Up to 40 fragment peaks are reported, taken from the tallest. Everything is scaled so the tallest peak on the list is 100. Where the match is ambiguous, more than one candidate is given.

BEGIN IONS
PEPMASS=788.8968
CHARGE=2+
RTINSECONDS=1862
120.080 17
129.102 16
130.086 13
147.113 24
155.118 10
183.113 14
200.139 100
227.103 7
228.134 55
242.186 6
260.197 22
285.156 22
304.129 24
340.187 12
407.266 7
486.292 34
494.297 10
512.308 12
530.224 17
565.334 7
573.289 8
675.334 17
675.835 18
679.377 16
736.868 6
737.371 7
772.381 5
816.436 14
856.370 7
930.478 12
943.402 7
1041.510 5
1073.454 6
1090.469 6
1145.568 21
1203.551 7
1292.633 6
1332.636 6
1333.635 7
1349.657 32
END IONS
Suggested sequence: NIGFSQNHNASFLK
Estimated probability: 99%
Other possibilities: n/a
Modified residues: none | Error: -0.2 ppm | Explained intensity: 72% | Bond coverage: 11 of 13 | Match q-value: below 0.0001
Peak identities: {"120.08": "imm. F", "129.10": "y1-H2O", "130.09": "y1-NH3", "147.11": "y1", "200.14": "a2", "228.13": "b2", "242.19": "y2-H2O", "260.20": "y2", "285.16": "b3", "407.27": "y3", "494.30": "y4", "565.33": "y5", "573.29": "y10++", "675.33": "y12++", "675.84": "y12++ isotope", "679.38": "y6", "816.44": "y7", "930.48": "y8", "1041.51": "y9-NH3", "1145.57": "y10", "1292.63": "y11", "1332.64": "y12-NH3", "1333.64": "y12-NH3 isotope", "1349.66": "y12"}

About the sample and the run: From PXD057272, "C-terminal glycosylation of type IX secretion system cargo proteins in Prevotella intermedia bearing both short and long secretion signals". Species of origin: Prevotella intermedia ATCC 25611 = DSM 20706. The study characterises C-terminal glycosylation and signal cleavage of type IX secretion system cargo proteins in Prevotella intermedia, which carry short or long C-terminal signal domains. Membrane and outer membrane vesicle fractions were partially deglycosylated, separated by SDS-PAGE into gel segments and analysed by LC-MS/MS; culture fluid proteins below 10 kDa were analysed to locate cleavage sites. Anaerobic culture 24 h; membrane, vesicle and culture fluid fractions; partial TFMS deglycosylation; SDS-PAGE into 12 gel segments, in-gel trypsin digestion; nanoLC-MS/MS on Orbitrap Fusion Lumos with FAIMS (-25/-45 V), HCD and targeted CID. Recorded for this sample: strain: ATCC 25611; medium: brain-heart infusion and tryptic soy broth with hemin, vitamin K and cysteine; time: 24 h growth. Digestion enzyme: trypsin. For these measurements the instrument was Orbitrap Fusion Lumos.